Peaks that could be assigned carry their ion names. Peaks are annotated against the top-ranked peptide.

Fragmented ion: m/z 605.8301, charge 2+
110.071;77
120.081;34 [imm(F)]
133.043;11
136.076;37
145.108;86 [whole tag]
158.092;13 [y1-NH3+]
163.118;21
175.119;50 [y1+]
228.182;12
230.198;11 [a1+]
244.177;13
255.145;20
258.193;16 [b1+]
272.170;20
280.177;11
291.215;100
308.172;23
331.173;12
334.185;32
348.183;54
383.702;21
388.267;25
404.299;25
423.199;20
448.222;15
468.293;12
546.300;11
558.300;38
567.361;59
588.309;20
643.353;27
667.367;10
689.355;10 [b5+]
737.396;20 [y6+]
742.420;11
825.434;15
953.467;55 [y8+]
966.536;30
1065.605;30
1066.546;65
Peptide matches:
#1 (+144.10)-LSESQLSFR: high, 99%
Modifications: an iTRAQ 4-plex tag on the N-terminus
Chemical formula: C50[13C]3H87N14[15N]O17
Explained intensity: 25%
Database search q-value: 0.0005
Protein: RNA-binding protein 14 (Rbm14, Q8C2Q3)
Position in protein: 617-625
Species: Mus musculus
Neutral mass: 1209.646 Da
Order not shown by the fragments: S2-E3, S4-Q5, L6-F8

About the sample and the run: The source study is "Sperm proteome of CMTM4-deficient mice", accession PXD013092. The sample derives from Mus musculus. Sample conditions: material: sperm; itraq mix: Cmtm4 knockout and wild type. The sample was digested using trypsin. The experiment used Q Exactive as its mass spectrometer.